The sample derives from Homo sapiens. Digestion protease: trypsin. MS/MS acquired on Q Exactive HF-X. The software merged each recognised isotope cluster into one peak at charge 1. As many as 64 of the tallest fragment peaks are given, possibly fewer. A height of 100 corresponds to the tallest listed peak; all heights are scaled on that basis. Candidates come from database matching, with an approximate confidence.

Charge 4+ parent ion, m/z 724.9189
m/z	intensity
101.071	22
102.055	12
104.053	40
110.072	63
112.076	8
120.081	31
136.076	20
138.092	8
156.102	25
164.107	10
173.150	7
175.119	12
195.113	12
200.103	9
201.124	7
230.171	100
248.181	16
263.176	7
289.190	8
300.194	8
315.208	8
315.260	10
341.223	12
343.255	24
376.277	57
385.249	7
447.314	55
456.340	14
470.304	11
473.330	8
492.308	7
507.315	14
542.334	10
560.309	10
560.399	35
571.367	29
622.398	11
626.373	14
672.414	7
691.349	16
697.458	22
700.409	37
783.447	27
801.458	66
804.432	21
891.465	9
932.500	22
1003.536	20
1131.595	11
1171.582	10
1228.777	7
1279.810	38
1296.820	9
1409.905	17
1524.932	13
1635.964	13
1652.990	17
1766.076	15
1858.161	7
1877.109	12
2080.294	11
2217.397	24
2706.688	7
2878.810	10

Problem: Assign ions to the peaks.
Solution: y1 +K[TMT6plex] at 376.277, y2 +A at 447.314, y3 +L at 560.399, y4 +H at 697.458, y7 +K[TMT6plex]NQ at 1296.820, y8 +L at 1409.905, y9 +D at 1524.932, y10 +Q at 1652.990, y11 +L at 1766.076, b1 +[TMT6plex]-I at 343.255, b2 +I at 456.340, b3 +D at 571.367, b4 +E at 700.409, b5 +T at 801.458, b6 +M at 932.500, b7 +A at 1003.536, b8 +Q at 1131.595, y10-17 at 1635.964, y12-17 at 1877.109, b5-18 at 783.447, a1 at 315.260, a4 at 672.414, internal AQ at 200.103, imm. Q at 101.071, imm. E at 102.055, imm. M at 104.053, imm. H at 110.072, cleaved tag at 230.171

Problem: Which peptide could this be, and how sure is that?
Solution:
* [TMT6plex]-IIDETMAQLQDLK[TMT6plex]NQHLAK[TMT6plex] (confident, 99%)

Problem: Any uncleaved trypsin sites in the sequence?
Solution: Yes, 1: after K13.